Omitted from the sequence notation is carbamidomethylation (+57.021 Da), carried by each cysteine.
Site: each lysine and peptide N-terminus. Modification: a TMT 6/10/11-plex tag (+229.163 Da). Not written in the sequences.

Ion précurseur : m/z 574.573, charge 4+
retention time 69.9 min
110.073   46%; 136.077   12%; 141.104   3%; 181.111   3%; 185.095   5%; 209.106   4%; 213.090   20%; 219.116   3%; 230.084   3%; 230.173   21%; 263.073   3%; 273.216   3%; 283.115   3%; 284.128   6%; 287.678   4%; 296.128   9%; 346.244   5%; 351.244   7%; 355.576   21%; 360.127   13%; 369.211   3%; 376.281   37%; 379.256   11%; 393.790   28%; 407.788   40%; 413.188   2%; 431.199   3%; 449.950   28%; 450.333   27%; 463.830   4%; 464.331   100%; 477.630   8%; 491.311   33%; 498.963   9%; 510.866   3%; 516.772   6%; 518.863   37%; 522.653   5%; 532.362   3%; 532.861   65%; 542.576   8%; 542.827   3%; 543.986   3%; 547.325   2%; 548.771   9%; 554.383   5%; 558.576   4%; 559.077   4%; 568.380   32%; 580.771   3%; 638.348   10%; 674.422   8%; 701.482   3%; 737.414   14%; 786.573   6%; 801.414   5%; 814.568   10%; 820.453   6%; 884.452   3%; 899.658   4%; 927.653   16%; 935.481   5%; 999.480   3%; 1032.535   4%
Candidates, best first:
1. KGGLLHAPDM(+15.99)YM(+15.99)DK, almost certain
Elemental formula: C93[13C]12H170N21[15N]3O28S2; Monoisotopic mass: 2294.2371 Da; Cleavages seen: 10 of 13; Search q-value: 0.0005; Species: Desulfitobacterium hafniense; Neutral mass: 2294.263 Da; Stretches of unproven order: K1-G3, P8-D9
Fragment ions:
* 376.281 = y1 +K
* 491.311 = y2 +D
* 638.348 = y3 +M(+15.99)
* 801.414 = y4 +Y
* 580.771 = y7^2 +PDM(+15.99)
* 701.482 = b3 +KGG
* 351.244 = b3^2
* 814.568 = b4 +L
* 407.788 = b4^2
* 927.653 = b5 +L
* 464.331 = b5^2
* 532.861 = b6^2 +H
* 355.576 = b6^3
* 568.380 = b7^2 +A
* 379.256 = b7^3
* 674.422 = b9^2 +PD
* 449.950 = b9^3
* 498.963 = b10^3 +M(+15.99)
* 737.414 = y4-CH4SO
* 884.452 = y5-CH4SO
* 999.480 = y6-CH4SO
* 548.771 = y7-CH4SO^2
* 786.573 = a4
* 899.658 = a5
* 558.576 = p-CH4SO^4
* 181.111 = internal HA-CO
* 185.095 = internal PD-CO
* 209.106 = internal HA
* 213.090 = internal PD
* 263.073 = internal DM(+15.99)
* 284.128 = internal APD
* 360.127 = internal PDM(+15.99)
* 110.073 = immonium H
* 136.077 = immonium Y
* 230.173 = cleaved tag

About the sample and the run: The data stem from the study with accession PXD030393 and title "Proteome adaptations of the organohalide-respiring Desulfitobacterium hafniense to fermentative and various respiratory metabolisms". Source organism: Desulfitobacterium hafniense DCB-2. Sample details: strain: DCB-2; material: cells; extract: OFF-Gel peptide fraction; fraction: 09. Cleaved with trypsin. Fragment spectra were generated by HCD and measured on Orbitrap Fusion Lumos.